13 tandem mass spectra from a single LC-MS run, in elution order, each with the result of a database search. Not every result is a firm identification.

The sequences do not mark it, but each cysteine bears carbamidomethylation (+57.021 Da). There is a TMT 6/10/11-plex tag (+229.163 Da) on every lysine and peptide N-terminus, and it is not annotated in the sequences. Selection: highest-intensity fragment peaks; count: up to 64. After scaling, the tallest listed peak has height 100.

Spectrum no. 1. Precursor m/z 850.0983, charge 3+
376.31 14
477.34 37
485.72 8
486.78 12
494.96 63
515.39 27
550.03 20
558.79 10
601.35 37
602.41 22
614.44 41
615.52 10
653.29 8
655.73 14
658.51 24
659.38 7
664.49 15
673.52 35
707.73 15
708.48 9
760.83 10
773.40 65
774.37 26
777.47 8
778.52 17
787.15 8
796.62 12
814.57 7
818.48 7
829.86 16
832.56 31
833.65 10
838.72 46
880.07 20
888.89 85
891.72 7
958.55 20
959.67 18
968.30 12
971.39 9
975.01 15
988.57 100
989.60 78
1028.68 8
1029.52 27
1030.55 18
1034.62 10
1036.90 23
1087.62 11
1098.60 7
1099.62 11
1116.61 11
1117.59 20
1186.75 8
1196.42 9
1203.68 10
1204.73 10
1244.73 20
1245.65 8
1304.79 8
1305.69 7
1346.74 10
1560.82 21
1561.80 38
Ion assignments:
y1+ +K	376.31
y2+ +T	477.34
y3+ +H	614.44
y4+ +Y	777.47
y5+ +N	891.72
y6+ +P	988.57
y6++	494.96
y8+ +SQ	1203.68
y9+ +T	1304.79
y9++	653.29
y11++ +SQ	760.83
y14++ +GQA	888.89
b4+	601.35
b5+ +G	658.51
b6+ +N[+0.9840]	773.40
b8+ +GQ	958.55
b9+ +A	1029.52
b11+ +SQ	1244.73
b12++ +T	673.52
b14+ +SQ	1560.82
b15++ +P	829.86
b17++ +NY	968.30
b18++ +H	1036.90
y7-NH3+	1099.62
y8-NH3+	1186.75
y12-H2O++	787.15
b12-H2O++	664.49
b10++ or y7++	558.79
y7+ or b10+	1116.61
y3+ M+1	615.52
b5+ M+1	659.38
b6+ M+1	774.37
y6+ M+1	989.60
b9+ M+1	1030.55
b11+ M+1	1245.65
y9+ M+1	1305.69
What it could be: {"ANSVGN[+0.9840]GQASQTSQPNYHTK": "high"}
Calculated monoisotopic mass: 2547.2719 Da | Matched intensity: 67% | Order taken from the database: A1-V4, G7-Q8, S10-Q11, S13-Q14

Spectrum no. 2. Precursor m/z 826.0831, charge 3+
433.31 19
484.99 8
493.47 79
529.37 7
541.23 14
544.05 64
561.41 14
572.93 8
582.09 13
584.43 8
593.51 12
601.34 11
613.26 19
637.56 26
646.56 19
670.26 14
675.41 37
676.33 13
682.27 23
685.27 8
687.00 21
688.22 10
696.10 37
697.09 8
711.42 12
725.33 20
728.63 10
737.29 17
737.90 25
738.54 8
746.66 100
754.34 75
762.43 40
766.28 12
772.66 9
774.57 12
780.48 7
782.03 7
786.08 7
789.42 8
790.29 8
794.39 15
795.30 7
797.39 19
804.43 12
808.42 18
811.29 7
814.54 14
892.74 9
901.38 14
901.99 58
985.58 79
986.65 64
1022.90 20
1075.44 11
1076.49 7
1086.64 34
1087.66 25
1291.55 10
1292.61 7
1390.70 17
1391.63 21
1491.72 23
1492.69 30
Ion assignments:
y2+ +GK	433.31
y3+ +Q	561.41
y4+ +N	675.41
y5+ +V	774.57
y7+ +PN	985.58
y7++	493.47
y8+ +T	1086.64
y8++	544.05
y9++ +V	593.51
b3+ +QNE	601.34
b5+ +ST	789.42
b8+ +N[+0.9840]GN	1075.44
b9++ +S	582.09
b10+ +E	1291.55
b10++	646.56
b11+ +V	1390.70
b11++	696.10
b12+ +T	1491.72
b12++	746.66
b15++ +PNV	901.38
b17++ +NQ	1022.90
b4-H2O+	670.26
b9-H2O++	572.93
b11-H2O++	687.00
b13-H2O++	786.08
y9-H2O++ or b3-NH3+	584.43
y4+ M+1	676.33
b8+ M+1	1076.49
y8+ M+1	1087.66
b10+ M+1	1292.61
What it could be: {"QNESTN[+0.9840]GNSEVTPNVNQGK": "moderate", "QNESTNGN[+0.9840]SEVTPNVNQGK": "very low"}

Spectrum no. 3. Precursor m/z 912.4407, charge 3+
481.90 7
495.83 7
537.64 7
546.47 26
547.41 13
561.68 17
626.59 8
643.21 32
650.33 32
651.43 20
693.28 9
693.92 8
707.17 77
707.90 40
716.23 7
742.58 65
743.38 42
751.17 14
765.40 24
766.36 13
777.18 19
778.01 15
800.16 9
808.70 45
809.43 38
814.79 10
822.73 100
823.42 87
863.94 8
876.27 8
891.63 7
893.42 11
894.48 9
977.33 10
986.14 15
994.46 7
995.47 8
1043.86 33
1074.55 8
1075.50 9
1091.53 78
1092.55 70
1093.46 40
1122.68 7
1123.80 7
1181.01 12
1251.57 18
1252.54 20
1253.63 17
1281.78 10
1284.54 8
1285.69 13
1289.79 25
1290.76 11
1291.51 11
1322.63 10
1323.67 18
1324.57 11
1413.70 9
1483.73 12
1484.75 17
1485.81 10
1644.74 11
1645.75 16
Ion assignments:
y3+ +CNK	650.33
y4+ +D	765.40
y5+ +Q	893.42
y6+ +T	994.46
y7+ +P	1091.53
y7++	546.47
y8+ +C	1251.57
y8++	626.59
y9+ +A	1322.63
b5+	1122.68
b6+ +Y	1285.69
b6++	643.21
b7+ +Q	1413.70
b7++	707.17
b8+ +A	1484.75
b8++	742.58
b9+ +C	1644.74
b9++	822.73
b12++ +PTQ	986.14
b13++ +D	1043.86
b14++ +C	1123.80
b15++ +N	1181.01
y7-NH3+	1074.55
y12-H2O++	863.94
y4+ M+1	766.36
b8+ M+1	1485.81
What it could be: {"KEN[+0.9840]CMYQACPTQDCNK": "low", "KENCMYQACPTQDCNK as its M+1 isotope": "very low"}

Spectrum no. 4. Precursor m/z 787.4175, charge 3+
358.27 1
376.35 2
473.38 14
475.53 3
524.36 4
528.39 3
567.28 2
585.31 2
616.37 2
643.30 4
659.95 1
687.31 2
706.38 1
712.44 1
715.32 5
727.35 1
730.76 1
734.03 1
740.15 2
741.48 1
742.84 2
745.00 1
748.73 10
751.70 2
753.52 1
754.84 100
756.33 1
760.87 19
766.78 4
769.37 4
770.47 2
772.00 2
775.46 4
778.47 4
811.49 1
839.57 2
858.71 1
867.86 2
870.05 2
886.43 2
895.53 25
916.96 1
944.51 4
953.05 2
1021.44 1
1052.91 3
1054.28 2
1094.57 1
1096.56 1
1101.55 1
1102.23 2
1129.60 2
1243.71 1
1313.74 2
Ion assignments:
y2+ +PK	473.38
y7++	524.36
y12++	760.87
b3+ +QGL	528.39
b12+	1313.74
y4-H2O+	778.47
y7-H3PO4++	475.53
y15-H3PO4++	839.57
y18-H3PO4++	953.05
b17-H3PO4++	895.53
p-H3PO4+++	754.84
What it could be: {"QGLGPASTTSPSPGPRS[+79.9663]PK": "high"}
Calculated monoisotopic mass: 2359.2303 Da | Matched intensity: 67% | Order taken from the database: Q1-L3, G4-S7, T8-S12, P13-S17, P18-K19

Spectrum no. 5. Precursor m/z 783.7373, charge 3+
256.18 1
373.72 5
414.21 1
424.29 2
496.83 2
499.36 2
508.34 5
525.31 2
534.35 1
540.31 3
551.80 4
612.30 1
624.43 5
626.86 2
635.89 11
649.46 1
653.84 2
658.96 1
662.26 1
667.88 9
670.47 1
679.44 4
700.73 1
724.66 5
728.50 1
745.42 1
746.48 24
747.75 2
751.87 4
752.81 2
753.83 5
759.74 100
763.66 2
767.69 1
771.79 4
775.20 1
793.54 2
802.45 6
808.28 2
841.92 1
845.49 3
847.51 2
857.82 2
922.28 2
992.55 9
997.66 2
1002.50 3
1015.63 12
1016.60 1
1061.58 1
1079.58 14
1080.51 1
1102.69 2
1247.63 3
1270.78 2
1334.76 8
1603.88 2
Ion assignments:
y5+	746.48
y5++	373.72
y8+ +PAT	1015.63
y8++	508.34
y9++ +S	551.80
y11+ +PA	1270.78
y11++	635.89
y12++ +S	679.44
b7+	845.49
b8+ +F	992.55
b9+ +S	1079.58
b9++	540.31
b11+ +PA	1247.63
b11++	624.43
b12+ +S	1334.76
b12++	667.88
b14++ +PA	751.87
b15+ +T	1603.88
b15++	802.45
y8-H2O+	997.66
y11-H2O++	626.86
y8+ M+1	1016.60
b9+ M+1	1080.51
What it could be: {"SPDASSAFSPASPATPN[+0.9840]GTK": "very high"}
Calculated monoisotopic mass: 2348.1902 Da | Matched intensity: 46% | Order taken from the database: S1-A7, P10-A11, P13-A14, P16-K20

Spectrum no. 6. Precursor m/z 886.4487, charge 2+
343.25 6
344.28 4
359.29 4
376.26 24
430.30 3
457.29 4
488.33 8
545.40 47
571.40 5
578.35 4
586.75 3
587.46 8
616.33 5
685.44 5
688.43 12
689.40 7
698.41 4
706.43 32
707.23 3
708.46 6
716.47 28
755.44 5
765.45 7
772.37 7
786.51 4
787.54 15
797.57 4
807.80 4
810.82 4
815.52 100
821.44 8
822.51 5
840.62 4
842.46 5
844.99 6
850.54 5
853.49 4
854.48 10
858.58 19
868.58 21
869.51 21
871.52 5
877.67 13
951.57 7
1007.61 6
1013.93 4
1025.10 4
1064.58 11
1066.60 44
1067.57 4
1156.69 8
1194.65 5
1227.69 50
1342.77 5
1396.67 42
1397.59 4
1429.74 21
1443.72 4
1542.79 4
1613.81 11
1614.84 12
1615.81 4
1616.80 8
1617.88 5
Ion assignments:
y1+ +K	376.26
y3+ +SD	578.35
y4+ +Q	706.43
y5+ +D	821.44
y6+ +W	1007.61
y7+ +G	1064.58
y8+ +Y	1227.69
y9+ +N[+0.9840]	1342.77
y10+ +S	1429.74
b1+ +I	343.25
b2+ +S	430.30
b3+ +N[+0.9840]	545.40
b4+ +Y	708.46
b5+ +G	765.45
b6+ +W	951.57
b7+ +D	1066.60
b8+ +Q	1194.65
b10+ +SD	1396.67
y1-NH3+	359.29
y4-H2O+	688.43
p-H2O++	877.67
y4+ M+1	707.23
y5+ M+1	822.51
b7+ M+1	1067.57
b10+ M+1	1397.59
What it could be: {"ISN[+0.9840]YGWDQSDK": "very high"}
Calculated monoisotopic mass: 1770.8830 Da | Matched intensity: 49% | Order taken from the database: S9-D10

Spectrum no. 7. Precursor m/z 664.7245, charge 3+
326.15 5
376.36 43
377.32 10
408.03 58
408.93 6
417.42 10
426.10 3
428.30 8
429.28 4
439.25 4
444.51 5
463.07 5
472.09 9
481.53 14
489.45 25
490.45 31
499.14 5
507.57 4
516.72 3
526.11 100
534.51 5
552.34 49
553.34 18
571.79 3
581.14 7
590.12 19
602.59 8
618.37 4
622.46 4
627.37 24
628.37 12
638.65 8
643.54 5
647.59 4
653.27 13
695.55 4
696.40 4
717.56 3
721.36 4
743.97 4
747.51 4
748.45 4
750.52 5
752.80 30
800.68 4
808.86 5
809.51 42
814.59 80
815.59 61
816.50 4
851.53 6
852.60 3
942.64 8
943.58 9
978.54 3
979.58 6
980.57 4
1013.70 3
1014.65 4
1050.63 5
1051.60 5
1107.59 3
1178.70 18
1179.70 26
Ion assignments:
y1+ +K	376.36
y2+ +I	489.45
y3+ +L	602.59
y4+ +D	717.56
y5+ +P	814.59
y5++	408.03
y6+ +Q	942.64
y6++	472.09
y7+ +A	1013.70
y7++	507.57
b4+	552.34
b6+ +PT	750.52
b7+ +T	851.53
b8+ +Q	979.58
b8++	490.45
b9+ +A	1050.63
b9++	526.11
b10+ +Q	1178.70
b10++	590.12
b13++ +PDL	752.80
b7-H2O++	417.42
b8-H2O++ or b3+	481.53
y1+ M+1	377.32
b4+ M+1	553.34
b7+ M+1	852.60
b8+ M+1	980.57
What it could be: {"GPPAPTTQAQPDLIK": "very high"}
Calculated monoisotopic mass: 1991.1457 Da | Matched intensity: 64% | Order taken from the database: G1-A4, P5-T6

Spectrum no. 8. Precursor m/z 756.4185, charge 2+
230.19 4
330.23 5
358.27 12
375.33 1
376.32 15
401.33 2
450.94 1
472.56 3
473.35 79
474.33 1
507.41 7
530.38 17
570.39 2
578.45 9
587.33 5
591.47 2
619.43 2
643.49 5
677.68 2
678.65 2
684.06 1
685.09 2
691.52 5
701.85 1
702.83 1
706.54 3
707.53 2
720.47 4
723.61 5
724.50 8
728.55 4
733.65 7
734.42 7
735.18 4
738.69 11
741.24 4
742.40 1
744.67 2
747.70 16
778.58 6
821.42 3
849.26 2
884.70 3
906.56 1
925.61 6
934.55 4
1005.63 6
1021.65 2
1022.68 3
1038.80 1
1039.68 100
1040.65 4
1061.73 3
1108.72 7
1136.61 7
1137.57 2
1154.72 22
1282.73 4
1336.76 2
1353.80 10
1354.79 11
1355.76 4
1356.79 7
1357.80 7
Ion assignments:
y1+ +K	376.32
y2+ +M	507.41
y3+ +A	578.45
y4+ +L	691.52
y5+ +S	778.58
y6+ +F	925.61
y7+ +N	1039.68
y8+ +N[+0.9840]	1154.72
b1+ +Q	358.27
b2+ +N[+0.9840]	473.35
b3+ +N	587.33
b4+ +F	734.42
b5+ +S	821.42
b6+ +L	934.55
b7+ +A	1005.63
b8+ +M	1136.61
y7-H2O+	1021.65
y7-NH3+	1022.68
b3-NH3+	570.39
a1+	330.23
a4+	706.54
a8+	1108.72
p-H2O++	747.70
b2+ M+1	474.33
y7+ M+1	1040.65
What it could be: {"QN[+0.9840]NFSLAMK": "moderate", "QNN[+0.9840]FSLAMK": "very low"}

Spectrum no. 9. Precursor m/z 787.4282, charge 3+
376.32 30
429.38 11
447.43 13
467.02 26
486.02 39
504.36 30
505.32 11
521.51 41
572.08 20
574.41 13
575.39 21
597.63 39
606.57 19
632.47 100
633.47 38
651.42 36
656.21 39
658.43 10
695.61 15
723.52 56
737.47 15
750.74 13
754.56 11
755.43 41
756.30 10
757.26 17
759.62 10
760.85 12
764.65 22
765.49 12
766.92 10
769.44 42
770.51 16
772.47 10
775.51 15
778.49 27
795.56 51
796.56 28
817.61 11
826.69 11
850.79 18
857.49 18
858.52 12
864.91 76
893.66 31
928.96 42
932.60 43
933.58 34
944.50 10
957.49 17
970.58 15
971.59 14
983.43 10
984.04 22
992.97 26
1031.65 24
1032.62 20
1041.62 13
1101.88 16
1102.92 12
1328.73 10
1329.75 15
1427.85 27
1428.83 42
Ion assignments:
y1+ +K	376.32
y2+ +A	447.43
y3+ +G	504.36
y4+ +A	575.39
y5+ +G	632.47
y6+ +Y	795.56
y7+ +H	932.60
y7++	467.02
y8+ +V	1031.65
y12++	695.61
y16++	893.66
b4+	574.41
b7+ +PEG	857.49
b8+ +L	970.58
b8++	486.02
b9+ +A	1041.62
b9++	521.51
b10++ +T	572.08
b12+ +SV	1328.73
b13+ +V	1427.85
b15++ +HY	864.91
b17++ +GA	928.96
y6-NH3+	778.49
b11-H2O++	606.57
b12-H2O++	656.21
a6+	772.47
y2-H2O+ or b7++	429.38
y3+ M+1	505.32
y5+ M+1	633.47
y6+ M+1	796.56
b7+ M+1	858.52
y8+ M+1	1032.62
What it could be: {"GGETPEGLATSVVHYGAGAK as its M+1 isotope": "very high"}
Calculated monoisotopic mass: 2358.2585 Da | Matched intensity: 59% | Order taken from the database: G1-T4, P5-G7, S11-V12

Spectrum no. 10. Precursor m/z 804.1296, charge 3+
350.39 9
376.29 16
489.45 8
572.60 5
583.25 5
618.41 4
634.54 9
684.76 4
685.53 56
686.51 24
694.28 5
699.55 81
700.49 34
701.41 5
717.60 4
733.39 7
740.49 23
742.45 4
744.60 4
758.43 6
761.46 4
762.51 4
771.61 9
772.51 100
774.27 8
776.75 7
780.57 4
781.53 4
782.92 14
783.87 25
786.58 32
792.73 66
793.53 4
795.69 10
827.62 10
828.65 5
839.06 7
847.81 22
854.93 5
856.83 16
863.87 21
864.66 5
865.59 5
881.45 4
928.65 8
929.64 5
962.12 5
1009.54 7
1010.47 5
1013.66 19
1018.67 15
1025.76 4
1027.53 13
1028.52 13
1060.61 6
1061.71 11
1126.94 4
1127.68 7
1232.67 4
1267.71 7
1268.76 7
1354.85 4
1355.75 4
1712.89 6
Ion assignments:
y1+ +K	376.29
y2+ +L	489.45
y4+ +PL	699.55
y4++	350.39
y5+ +Q	827.62
y6+ +T	928.65
y13++	863.87
b4+	685.53
b9+	1267.71
b9++	634.54
b10+ +S	1354.85
b12++ +QT	792.73
b13++ +Q	856.83
b12-H2O++ or b12-NH3++	783.87
b4+ M+1	686.51
y4+ M+1	700.49
y5+ M+1	828.65
y6+ M+1	929.64
b9+ M+1	1268.76
b10+ M+1	1355.75
What it could be: {"IQTLPN[+0.9840]QNQSQTQPLLK": "low", "IQTLPNQ[+0.9840]NQSQTQPLLK": "very low", "IQTLPNQN[+0.9840]QSQTQPLLK": "very low", "IQTLPNQNQ[+0.9840]SQTQPLLK": "very low"}

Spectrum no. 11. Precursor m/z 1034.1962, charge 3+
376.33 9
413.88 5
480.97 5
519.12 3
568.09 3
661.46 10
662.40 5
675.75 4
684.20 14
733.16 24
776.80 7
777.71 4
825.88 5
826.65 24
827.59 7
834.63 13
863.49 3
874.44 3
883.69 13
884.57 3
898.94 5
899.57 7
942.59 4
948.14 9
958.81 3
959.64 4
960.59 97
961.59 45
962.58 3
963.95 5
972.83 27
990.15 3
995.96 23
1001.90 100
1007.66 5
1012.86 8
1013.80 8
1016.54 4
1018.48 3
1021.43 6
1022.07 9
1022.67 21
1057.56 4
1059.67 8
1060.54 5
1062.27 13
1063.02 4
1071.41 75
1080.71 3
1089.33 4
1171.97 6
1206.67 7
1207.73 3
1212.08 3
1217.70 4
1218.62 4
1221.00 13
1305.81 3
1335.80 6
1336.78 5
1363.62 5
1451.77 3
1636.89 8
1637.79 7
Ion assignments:
y1+ +K	376.33
y4+ +GLD	661.46
y6+ +SD	863.49
y7+ +P	960.59
y7++	480.97
y8+ +V	1059.67
y9+ +F	1206.67
y10+ +E	1335.80
y13+ +GED	1636.89
y18++	1089.33
b6++	568.09
b9++ +TND	733.16
b12++ +GED	883.69
b13++ +E	948.14
b15++ +FV	1071.41
b18++ +PSD	1221.00
b20++ +GL	1305.81
y7-H2O+	942.59
b4-H3PO4+	826.65
b4-H3PO4++	413.88
b6-H3PO4++	519.12
b7-H2O+	1217.70
b9-H3PO4++	684.20
b12-H3PO4++	834.63
b13-H3PO4++	898.94
b14-H3PO4++	972.83
b15-H2O++	1062.27
p-H3PO4+++	1001.90
y4+ M+1	662.40
b4-H3PO4+ M+1	827.59
y7+ M+1	961.59
y8+ M+1	1060.54
y9+ M+1	1207.73
b7-H2O+ M+1	1218.62
y10+ M+1	1336.78
y13+ M+1	1637.79
What it could be: {"VKAS[+79.9663]PITNDGEDEFVPSDGLDK": "moderate", "VKASPIT[+79.9663]NDGEDEFVPSDGLDK": "very low"}

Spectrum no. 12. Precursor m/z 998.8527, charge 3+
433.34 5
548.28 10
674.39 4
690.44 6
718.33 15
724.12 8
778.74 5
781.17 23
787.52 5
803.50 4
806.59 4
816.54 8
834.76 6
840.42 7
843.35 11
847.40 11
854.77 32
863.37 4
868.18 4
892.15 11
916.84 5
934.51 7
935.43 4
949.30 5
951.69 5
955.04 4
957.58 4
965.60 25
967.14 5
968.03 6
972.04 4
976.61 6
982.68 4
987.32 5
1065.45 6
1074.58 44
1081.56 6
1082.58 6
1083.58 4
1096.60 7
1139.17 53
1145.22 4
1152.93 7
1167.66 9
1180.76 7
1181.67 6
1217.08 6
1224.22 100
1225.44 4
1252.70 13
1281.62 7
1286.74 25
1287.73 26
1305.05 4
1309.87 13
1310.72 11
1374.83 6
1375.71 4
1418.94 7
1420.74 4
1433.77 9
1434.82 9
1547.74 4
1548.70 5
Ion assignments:
y2+ +GK	433.34
y4+ +QE	690.44
y5+ +I	803.50
y9+	1286.74
y10+ +F	1433.77
y11+ +N[+0.9840]	1548.70
y12++ +H	843.35
y14++ +VE	957.58
b5+	674.39
b6+ +L	787.52
b7+ +F	934.51
b8+ +F	1081.56
b9+ +V	1180.76
b10+ +E	1309.87
b11++ +H	724.12
b12++ +N[+0.9840]	781.17
b13++ +F	854.77
b15++ +PE	968.03
b17++ +QE	1096.60
b19++ +IQ	1217.08
y19-H2O++	1252.70
b7+ M+1	935.43
b9+ M+1	1181.67
b10+ M+1	1310.72
y10+ M+1	1434.82
What it could be: {"GVSSNLFFVEHN[+0.9840]FPEQEIQEGK": "high"}
Calculated monoisotopic mass: 2993.5176 Da | Matched intensity: 34% | Order taken from the database: G1-N5, P14-E15, Q16-E17, G21-K22

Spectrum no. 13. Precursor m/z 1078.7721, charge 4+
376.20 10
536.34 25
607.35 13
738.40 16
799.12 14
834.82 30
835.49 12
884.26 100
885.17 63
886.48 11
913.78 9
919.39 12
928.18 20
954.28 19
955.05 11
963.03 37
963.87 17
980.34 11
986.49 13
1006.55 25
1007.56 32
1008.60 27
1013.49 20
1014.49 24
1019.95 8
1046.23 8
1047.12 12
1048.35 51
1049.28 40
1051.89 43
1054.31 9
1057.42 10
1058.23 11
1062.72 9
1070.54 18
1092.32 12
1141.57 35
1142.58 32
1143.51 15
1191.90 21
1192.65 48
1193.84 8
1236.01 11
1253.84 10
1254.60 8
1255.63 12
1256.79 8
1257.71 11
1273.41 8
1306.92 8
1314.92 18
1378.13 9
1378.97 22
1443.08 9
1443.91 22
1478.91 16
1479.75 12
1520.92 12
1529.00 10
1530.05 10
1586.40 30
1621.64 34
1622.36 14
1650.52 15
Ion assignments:
y1+ +K	376.20
y2+ +C	536.34
y3+ +A	607.35
y4+ +M	738.40
y6+ +QM[+15.9949]	1013.49
y8+ +AG	1141.57
y9+ +L	1254.60
b13++	799.12
b14++ +A	834.82
b15++ +V	884.26
b17++ +SA	963.03
b19++ +GL	1048.35
b26++	1378.13
b27++ +E	1443.08
b29++ +AT	1529.00
y7+ or b9+	1070.54
What it could be: {"DAEALAAAQQHFNAVSAGLSSNEDGAEATLAGQM[+15.9949]MACK as its M+2 isotope": "moderate", "DAEALAAAQQHFNAVSAGLSSNEDGAEATLAGQMM[+15.9949]ACK as its M+2 isotope": "very low", "DAEALAAAQQHFN[+0.9840]AVSAGLSSNEDGAEATLAGQM[+15.9949]MACK as its M+1 isotope": "very low"}

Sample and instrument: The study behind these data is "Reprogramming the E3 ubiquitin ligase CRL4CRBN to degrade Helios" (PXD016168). The biological material was derived from Homo sapiens. The sample: run type: fraction series; strain: Jurkat; material: cells; health: T-cell acute lymphoblastic leukemia cell line; time: 4 hours; tmt channels: vehicle (DMSO) x3, ALV1 1 µM, ALV2 1 µM; fraction: 10. Digestion protease: trypsin. Mass spectrometer: Orbitrap Fusion Lumos. Fragmentation method: CID. MS2 resolution: low (0.5 m/z tolerance).